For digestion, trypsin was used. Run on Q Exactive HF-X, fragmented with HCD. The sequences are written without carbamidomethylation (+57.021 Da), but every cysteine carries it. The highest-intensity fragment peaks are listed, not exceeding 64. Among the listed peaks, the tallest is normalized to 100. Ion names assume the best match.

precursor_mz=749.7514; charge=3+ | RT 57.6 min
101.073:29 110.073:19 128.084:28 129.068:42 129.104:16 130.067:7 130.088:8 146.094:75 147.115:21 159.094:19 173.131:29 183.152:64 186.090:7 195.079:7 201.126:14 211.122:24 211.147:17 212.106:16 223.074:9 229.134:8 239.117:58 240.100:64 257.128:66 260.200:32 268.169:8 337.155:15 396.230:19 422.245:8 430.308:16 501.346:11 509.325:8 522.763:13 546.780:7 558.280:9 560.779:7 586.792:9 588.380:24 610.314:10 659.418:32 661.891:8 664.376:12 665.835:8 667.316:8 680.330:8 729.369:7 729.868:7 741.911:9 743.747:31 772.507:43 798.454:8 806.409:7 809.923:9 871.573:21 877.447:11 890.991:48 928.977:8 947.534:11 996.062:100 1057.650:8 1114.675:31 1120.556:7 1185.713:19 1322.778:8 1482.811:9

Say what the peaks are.
147.115 y1 +K, 260.200 y2 +L, 430.308 y4 +GI, 501.346 y5 +A, 588.380 y6 +S, 659.418 y7 +A, 772.507 y8 +L, 871.573 y9 +V, 1057.650 y10 +W, 1114.675 y11 +G, 1185.713 y12 +A, 1322.778 y13 +H, 661.891 y13++, 1482.811 y14 +C, 741.911 y14++, 798.454 y15++ +I, 890.991 y17++ +GQ, 947.534 y18++ +I, 996.062 y19++ +P, 664.376 y19+++, 257.128 b2 +QQ, 129.104 y1-H2O, 130.088 y1-NH3, 239.117 b2-H2O, 240.100 b2-NH3, 337.155 b3-NH3, 522.763 b9-H2O++, 558.280 b10-H2O++, 586.792 b11-H2O++, 680.330 b12-NH3++, 729.369 b13-H2O++, 928.977 b18-H2O++, 101.073 a1, 229.134 a2, 743.747 precursor-H2O+++, 129.068 AG internal, 183.152 PI-CO internal, 186.090 GQ internal, 211.147 PI internal, 268.169 PIG internal, 396.230 QPIG internal, 110.073 H immonium, 159.094 W immonium, 729.868 b13-H2O++ iso1

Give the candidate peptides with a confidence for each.
1) QQPIGQICHAGWVLASAGILK | 99%